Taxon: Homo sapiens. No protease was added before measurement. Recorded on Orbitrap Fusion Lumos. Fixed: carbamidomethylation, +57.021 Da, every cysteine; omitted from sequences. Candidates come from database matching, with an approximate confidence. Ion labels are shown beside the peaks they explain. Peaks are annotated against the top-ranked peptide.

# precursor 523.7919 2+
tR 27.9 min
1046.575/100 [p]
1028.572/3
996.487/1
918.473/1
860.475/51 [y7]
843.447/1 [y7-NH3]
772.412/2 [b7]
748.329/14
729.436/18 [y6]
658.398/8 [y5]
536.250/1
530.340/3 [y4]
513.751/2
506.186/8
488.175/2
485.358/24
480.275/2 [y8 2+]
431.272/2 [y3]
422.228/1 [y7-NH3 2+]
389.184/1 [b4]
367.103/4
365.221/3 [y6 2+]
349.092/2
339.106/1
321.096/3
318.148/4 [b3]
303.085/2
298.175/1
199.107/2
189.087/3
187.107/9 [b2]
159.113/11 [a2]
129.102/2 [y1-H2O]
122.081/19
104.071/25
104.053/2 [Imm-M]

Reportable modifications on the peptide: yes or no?
Modifications to report: none.

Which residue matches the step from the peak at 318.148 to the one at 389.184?
Spacing 71.036 -> alanine (A), residue mass 71.037.

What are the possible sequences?
SVMAQVRQK
Confidence in the match: high